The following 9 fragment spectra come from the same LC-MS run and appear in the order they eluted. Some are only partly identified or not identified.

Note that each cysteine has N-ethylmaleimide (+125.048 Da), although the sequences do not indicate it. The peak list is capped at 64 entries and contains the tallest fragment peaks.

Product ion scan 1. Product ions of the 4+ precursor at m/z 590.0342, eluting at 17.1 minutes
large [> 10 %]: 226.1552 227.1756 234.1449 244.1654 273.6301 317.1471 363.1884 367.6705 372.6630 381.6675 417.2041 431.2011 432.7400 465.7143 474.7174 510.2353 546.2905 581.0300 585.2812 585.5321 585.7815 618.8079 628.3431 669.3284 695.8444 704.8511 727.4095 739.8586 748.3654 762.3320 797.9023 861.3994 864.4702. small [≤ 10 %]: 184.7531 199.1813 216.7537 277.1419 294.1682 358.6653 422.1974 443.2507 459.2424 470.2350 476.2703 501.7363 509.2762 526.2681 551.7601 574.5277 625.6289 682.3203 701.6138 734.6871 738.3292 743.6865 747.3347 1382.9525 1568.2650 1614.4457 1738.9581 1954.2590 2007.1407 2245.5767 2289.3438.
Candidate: HRHDSEVSATNNGSHVQQQPK at M+1
Confidence in the match: 0.99
Could also be: none found
Cleavages seen: 12 of 20
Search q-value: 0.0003
Fragment ions: y2 (244.1654); y5 (628.3431); y6 (727.4095); y7 (864.4702); y7^2+ (432.7400); y11^2+ (618.8079); y12^2+ (669.3284); y13^2+ (704.8511); y13^3+ (470.2350); y14^2+ (748.3654); y15^2+ (797.9023); b2 (294.1682); b4^2+ (273.6301); b5^2+ (317.1471); b6 (762.3320); b6^2+ (381.6675); b7 (861.3994); b7^2+ (431.2011); b8^2+ (474.7174); b9^2+ (510.2353); y2-H2O (226.1552); y13-H2O^2+ (695.8444); y14-NH3^2+ (739.8586); b2-NH3 (277.1419); b6-H2O^2+ (372.6630); b7-H2O^2+ (422.1974); b8-H2O^2+ (465.7143); b10-H2O^2+ (551.7601); p-H2O^4+ (585.2812); p-NH3^4+ (585.5321); p-NH3^4+ 13C (585.7815)

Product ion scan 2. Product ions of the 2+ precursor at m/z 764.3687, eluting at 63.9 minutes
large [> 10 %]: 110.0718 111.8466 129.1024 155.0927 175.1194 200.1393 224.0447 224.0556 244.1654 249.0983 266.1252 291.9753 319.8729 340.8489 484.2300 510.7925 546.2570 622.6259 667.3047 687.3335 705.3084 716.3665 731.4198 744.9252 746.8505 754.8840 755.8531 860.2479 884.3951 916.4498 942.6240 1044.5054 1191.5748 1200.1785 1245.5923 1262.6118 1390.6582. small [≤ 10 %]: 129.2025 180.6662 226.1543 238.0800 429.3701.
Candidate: HQAFQAEVAANQ(deam)GR
Confidence in the match: 0.70
Could also be: HQAFQAEVAAN(deam)QGR (prob. 0.25)
These differ only in where the modification sits.
Fragment ions for the leading candidate: y1 (175.1194); y5 (546.2570); y7 (716.3665); y9 (916.4498); y10 (1044.5054); y11 (1191.5748); y12 (1262.6118); y13 (1390.6582); b2 (266.1252); b4 (484.2300); y12-NH3 (1245.5923); y13-NH3^2+ (687.3335); b2-NH3 (249.0983); p-NH3^2+ (755.8531); imm. H (110.0718)

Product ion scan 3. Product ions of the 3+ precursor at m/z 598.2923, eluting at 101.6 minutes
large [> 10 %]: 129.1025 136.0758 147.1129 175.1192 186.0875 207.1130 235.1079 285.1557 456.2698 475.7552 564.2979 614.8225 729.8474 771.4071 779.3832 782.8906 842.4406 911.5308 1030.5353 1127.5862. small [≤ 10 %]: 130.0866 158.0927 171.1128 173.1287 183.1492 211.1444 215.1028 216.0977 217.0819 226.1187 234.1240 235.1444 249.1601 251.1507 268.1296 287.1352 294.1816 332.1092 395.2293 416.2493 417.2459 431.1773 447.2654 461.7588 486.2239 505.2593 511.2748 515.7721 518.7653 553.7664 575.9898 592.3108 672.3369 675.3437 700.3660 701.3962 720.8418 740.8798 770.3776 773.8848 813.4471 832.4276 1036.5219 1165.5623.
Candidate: AYVDDTPPEQMKLER at M+1
Confidence in the match: 0.99
Could also be: none found
Cleavages seen: 8 of 14
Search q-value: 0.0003
Fragment ions: y1 (175.1192); y3 (417.2459); y8 (1030.5353); y8^2+ (515.7721); y9 (1127.5862); y9^2+ (564.2979); y10^2+ (614.8225); y11^2+ (672.3369); y12^2+ (729.8474); y13^2+ (779.3832); b2 (235.1079); y1-NH3 (158.0927); y2-NH3 (287.1352); y12-H2O^2+ (720.8418); y13-H2O^2+ (770.3776); a2 (207.1130); int(VD) (215.1028); int(DT) (217.0819); int(DDT) (332.1092); int(VDDT) (431.1773); imm. Y (136.0758)

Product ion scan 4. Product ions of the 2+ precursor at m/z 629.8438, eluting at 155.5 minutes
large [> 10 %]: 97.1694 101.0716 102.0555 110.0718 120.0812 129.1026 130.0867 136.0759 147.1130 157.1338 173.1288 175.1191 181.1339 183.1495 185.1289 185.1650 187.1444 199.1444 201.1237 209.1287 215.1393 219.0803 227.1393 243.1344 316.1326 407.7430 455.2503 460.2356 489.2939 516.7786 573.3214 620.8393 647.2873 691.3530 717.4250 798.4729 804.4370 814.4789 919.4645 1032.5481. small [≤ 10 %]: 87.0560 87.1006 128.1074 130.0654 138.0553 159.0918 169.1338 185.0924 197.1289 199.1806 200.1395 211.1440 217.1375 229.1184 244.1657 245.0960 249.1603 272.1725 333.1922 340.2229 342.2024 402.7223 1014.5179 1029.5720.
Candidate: (ac)-ALLDLSDRWK
Confidence in the match: 0.85
Could also be: anything else (prob. 0.15)
Cleavages seen: 8 of 9
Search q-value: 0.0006
Fragment ions: y1 (147.1130); y2 (333.1922); y3 (489.2939); y5 (691.3530); y6 (804.4370); y6^2+ (402.7223); y7 (919.4645); y7^2+ (460.2356); y8 (1032.5481); y8^2+ (516.7786); y9^2+ (573.3214); b2 (227.1393); b3 (340.2229); b4 (455.2503); y1-H2O (129.1026); y1-NH3 (130.0867); b2-H2O (209.1287); a2 (199.1444); p-H2O^2+ (620.8393); int(LS-CO) (173.1288); int(LS) (201.1237); int(LD) (229.1184); int(LLD) (342.2024); imm. W (159.0918)

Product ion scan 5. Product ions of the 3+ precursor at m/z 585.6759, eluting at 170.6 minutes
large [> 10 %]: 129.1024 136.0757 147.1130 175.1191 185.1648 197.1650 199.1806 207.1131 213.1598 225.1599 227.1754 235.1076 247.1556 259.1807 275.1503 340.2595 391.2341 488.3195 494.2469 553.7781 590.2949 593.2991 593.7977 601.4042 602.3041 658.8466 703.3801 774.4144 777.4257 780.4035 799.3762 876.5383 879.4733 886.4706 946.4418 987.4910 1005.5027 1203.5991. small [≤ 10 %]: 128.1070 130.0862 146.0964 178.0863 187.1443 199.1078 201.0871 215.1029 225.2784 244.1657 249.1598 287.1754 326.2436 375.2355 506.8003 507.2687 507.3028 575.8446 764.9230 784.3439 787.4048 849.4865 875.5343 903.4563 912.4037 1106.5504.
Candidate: LLIVIPTW(ox)EEKLER
Confidence in the match: 0.70
Could also be: anything else (prob. 0.30)
Fragment ions: y1 (175.1191); y7 (1005.5027); y8 (1106.5504); y8^2+ (553.7781); y9 (1203.5991); y9^2+ (602.3041); y10^2+ (658.8466); y12^2+ (764.9230); b2 (227.1754); b3 (340.2595); y7-H2O (987.4910); y7-H2O^2+ (494.2469); y9-H2O^2+ (593.2991); a2 (199.1806); int(LIV) (326.2436); y9-H2O^2+ 13C (593.7977)

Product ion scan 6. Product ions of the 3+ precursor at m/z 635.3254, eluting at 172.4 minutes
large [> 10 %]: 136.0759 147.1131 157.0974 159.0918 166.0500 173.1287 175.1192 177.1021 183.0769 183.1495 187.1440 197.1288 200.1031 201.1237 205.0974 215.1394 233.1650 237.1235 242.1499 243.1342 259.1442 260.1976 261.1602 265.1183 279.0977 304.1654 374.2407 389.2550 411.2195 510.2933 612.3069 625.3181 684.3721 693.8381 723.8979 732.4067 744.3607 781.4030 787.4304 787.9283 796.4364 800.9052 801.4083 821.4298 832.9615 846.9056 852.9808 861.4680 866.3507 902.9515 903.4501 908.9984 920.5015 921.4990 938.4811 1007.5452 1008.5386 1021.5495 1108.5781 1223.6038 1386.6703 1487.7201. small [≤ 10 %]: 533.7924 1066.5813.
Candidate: VGFITYN(deam)STVHFYNIK
Confidence in the match: 0.99
Could also be: none found
Cleavages seen: 14 of 15
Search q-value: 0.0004
Fragment ions: y1 (147.1131); y2 (260.1976); y3 (374.2407); y5 (684.3721); y6 (821.4298); y6^2+ (411.2195); y7 (920.5015); y8 (1021.5495); y9 (1108.5781); y10 (1223.6038); y10^2+ (612.3069); y11 (1386.6703); y11^2+ (693.8381); y12 (1487.7201); y12^2+ (744.3607); y13^2+ (800.9052); y15^2+ (902.9515); b2 (157.0974); b3 (304.1654); int(TV-CO) (173.1287); int(GF-CO) (177.1021); int(IT-CO) (187.1440); int(IT-H2O) (197.1288); int(TV) (201.1237); int(GF) (205.0974); int(IT) (215.1394); int(FI-CO) (233.1650); int(TY-CO) (237.1235); int(FI) (261.1602); int(TY) (265.1183); int(YN(deam)) (279.0977); imm. Y (136.0759); y13^2+ 13C (801.4083); y15^2+ 13C (903.4501); y7 13C (921.4990)

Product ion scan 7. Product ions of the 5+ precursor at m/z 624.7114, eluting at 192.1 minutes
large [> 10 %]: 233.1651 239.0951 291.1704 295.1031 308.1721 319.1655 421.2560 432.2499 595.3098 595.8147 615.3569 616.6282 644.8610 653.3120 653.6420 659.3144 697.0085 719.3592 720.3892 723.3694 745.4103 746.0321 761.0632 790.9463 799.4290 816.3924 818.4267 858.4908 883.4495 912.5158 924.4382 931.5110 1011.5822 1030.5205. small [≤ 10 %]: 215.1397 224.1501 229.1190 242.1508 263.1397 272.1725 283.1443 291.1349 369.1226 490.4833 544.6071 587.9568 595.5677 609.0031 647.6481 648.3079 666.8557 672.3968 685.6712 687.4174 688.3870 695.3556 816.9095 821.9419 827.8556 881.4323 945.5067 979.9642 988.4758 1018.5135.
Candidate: GLHLPMAYFLQSEACHHLEESSKLPR at M+1
Confidence in the match: 0.90
Could also be: none found
Cleavages seen: 12 of 25
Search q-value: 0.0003
Fragment ions: y2 (272.1725); y6 (687.4174); y8 (945.5067); y11^2+ (666.8557); y13^3+ (544.6071); y15^2+ (924.4382); y15^3+ (616.6282); y16^2+ (988.4758); y16^3+ (659.3144); y17^3+ (697.0085); y18^3+ (746.0321); b3 (308.1721); b4 (421.2560); b7 (720.3892); b8 (883.4495); b9 (1030.5205); y7-NH3 (799.4290); y16-NH3^2+ (979.9642)

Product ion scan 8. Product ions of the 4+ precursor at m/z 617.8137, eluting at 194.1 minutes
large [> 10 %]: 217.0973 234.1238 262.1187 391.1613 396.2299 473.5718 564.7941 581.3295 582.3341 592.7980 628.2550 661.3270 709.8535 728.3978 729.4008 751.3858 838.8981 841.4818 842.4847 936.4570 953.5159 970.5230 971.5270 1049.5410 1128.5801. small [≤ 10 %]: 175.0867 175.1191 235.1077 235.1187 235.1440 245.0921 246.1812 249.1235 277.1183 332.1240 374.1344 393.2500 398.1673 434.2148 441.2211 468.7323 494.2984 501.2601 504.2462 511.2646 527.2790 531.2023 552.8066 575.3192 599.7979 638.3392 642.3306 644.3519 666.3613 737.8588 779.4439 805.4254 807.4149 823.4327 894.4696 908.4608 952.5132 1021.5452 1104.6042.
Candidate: NYRPLYEIPHMFDAREFLR at M+1
Confidence in the match: 0.99
Could also be: none found
Cleavages seen: 10 of 18
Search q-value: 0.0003
Fragment ions: y1 (175.1191); y6^2+ (396.2299); y8^2+ (527.2790); y9^2+ (592.7980); y10^2+ (661.3270); y10^3+ (441.2211); y11^2+ (709.8535); y11^3+ (473.5718); y12^3+ (511.2646); b3 (434.2148); b5 (644.3519); b6 (807.4149); b7 (936.4570); b7^2+ (468.7323); b8 (1049.5410); b10^2+ (642.3306); b13^2+ (838.8981); b9-H2O (1128.5801); b9-H2O^2+ (564.7941); a7 (908.4608); a8 (1021.5452); int(HMFD) (531.2023); int(PHMFD) (628.2550)

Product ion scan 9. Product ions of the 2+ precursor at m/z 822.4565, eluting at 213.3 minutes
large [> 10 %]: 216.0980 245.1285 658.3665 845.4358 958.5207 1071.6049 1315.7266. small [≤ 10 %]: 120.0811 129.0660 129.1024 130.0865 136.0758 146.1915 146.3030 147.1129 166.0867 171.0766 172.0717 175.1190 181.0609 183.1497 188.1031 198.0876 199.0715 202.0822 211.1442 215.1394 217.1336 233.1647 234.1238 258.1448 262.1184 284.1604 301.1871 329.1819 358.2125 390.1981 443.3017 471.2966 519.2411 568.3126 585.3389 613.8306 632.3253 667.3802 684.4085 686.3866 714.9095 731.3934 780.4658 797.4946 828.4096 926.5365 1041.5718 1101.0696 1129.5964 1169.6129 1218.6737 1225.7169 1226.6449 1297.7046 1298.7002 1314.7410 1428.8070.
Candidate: TNIPFLLNVLENQ(deam)K
Confidence in the match: 0.70
Could also be: TNIPFLLNVLEN(deam)QK (prob. 0.25)
These differ only in where the modification sits.
Fragment ions for the leading candidate: y1 (147.1129); y3 (390.1981); y4 (519.2411); y5 (632.3253); y6 (731.3934); y7 (845.4358); y8 (958.5207); y9 (1071.6049); y10 (1218.6737); y11 (1315.7266); y11^2+ (658.3665); y12 (1428.8070); y12^2+ (714.9095); b2 (216.0980); b3 (329.1819); b6 (686.3866); y1-H2O (129.1024); y1-NH3 (130.0865); y2-H2O (258.1448); y7-NH3 (828.4096); y11-H2O (1297.7046); y11-NH3 (1298.7002); b2-H2O (198.0876); b2-NH3 (199.0715); a2 (188.1031); a3 (301.1871); int(IP-CO) (183.1497); int(IP) (211.1442); int(PF-CO) (217.1336); int(PF) (245.1285); int(IPF) (358.2125); int(IPFL) (471.2966); int(PFLLN) (585.3389); int(PFLLNV) (684.4085); imm. F (120.0811)

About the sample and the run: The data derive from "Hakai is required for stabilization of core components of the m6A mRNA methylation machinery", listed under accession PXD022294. Biological source: Drosophila melanogaster. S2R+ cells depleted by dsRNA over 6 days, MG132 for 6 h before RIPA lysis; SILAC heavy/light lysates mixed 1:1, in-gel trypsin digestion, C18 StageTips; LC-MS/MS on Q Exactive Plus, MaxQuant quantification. Experimental condition: strain: S2R+; material: cells; genotype: control knockdown (lacZ dsRNA). Digest: trypsin. The instrument in this experiment was Q Exactive Plus; ions were fragmented by HCD.